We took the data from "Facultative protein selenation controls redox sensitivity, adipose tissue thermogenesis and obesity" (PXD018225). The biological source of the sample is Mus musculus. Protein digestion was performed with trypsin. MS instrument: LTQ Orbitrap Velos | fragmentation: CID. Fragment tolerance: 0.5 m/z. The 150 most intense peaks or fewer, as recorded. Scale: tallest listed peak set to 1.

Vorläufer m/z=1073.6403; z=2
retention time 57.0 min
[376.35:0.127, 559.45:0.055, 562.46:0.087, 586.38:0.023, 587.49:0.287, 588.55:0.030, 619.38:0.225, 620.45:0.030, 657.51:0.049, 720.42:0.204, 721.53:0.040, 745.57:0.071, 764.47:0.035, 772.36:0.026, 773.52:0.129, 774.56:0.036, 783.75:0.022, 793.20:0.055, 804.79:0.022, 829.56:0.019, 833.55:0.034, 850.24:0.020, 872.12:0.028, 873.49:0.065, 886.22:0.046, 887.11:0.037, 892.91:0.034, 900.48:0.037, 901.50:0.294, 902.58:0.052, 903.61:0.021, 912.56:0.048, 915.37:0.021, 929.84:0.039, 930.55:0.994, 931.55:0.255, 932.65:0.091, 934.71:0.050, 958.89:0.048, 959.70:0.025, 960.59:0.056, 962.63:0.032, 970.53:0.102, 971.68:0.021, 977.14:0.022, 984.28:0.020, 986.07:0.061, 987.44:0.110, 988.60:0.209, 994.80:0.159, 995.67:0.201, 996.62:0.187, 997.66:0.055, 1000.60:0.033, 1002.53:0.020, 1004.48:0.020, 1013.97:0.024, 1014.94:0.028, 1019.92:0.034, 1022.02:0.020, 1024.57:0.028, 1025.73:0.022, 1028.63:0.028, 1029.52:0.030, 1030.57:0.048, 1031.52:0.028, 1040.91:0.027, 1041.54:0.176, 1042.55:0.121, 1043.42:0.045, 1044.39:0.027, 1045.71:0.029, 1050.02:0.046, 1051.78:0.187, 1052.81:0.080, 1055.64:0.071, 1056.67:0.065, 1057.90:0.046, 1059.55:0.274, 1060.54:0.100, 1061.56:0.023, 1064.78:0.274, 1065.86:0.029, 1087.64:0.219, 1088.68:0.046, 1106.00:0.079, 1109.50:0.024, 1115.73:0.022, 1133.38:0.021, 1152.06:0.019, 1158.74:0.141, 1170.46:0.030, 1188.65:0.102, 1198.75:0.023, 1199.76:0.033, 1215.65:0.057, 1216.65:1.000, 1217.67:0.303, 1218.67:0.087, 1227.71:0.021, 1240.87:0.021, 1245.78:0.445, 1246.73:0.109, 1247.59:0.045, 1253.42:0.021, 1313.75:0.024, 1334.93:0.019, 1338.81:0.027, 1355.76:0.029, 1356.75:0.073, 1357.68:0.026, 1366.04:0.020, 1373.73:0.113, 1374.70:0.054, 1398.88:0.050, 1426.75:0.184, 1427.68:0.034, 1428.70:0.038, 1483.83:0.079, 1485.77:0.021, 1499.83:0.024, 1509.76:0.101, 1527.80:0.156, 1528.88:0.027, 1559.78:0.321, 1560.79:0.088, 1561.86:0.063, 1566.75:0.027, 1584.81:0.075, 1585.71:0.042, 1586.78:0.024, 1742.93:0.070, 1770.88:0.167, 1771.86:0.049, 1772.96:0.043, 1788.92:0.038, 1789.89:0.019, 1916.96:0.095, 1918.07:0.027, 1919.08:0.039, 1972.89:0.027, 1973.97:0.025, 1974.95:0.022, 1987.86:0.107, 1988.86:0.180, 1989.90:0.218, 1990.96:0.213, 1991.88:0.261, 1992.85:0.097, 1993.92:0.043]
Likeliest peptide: [TMT6plex]-K[TMT6plex]WQSVEPLTGWK[TMT6plex]
ID confidence: 0.99
Chemical formula: C93[13C]12H163N20[15N]3O24
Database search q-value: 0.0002
Protein's organism: Mus musculus
Measured neutral mass: 2145.266 Da
Peak assignments: 376.35 = y1+, 559.45 = a1+, 562.46 = y2+, 587.49 = b1+, 588.55 = b1+ isotope, 619.38 = y3+, 620.45 = y3+ isotope, 720.42 = y4+, 721.53 = y4+ isotope, 745.57 = a2+, 773.52 = b2+, 774.56 = b2+ isotope, 833.55 = y5+, 873.49 = a3+, 901.50 = b3+, 902.58 = b3+ isotope, 912.56 = y6-H2O+, 930.55 = y6+, 931.55 = y6+ isotope, 960.59 = a4+, 970.53 = b4-H2O+, 988.60 = b4+, 1041.54 = y7-H2O+, 1059.55 = y7+, 1060.54 = y7+ isotope, 1064.78 = parent-H2O++, 1087.64 = b5+, 1088.68 = b5+ isotope, 1158.74 = y8+, 1188.65 = a6+, 1198.75 = b6-H2O+, 1199.76 = b6-NH3+, 1216.65 = b6+, 1217.67 = b6+ isotope, 1227.71 = y9-H2O+, 1245.78 = y9+, 1246.73 = y9+ isotope, 1313.75 = b7+, 1355.76 = y10-H2O+, 1356.75 = y10-NH3+, 1357.68 = y10-NH3+ isotope, 1373.73 = y10+, 1374.70 = y10+ isotope, 1398.88 = a8+, 1426.75 = b8+, 1427.68 = b8+ isotope, 1499.83 = a9+, 1527.80 = b9+, 1528.88 = b9+ isotope, 1559.78 = y11+, 1560.79 = y11+ isotope, 1584.81 = b10+, 1585.71 = b10+ isotope, 1742.93 = a11+, 1770.88 = b11+, 1771.86 = b11+ isotope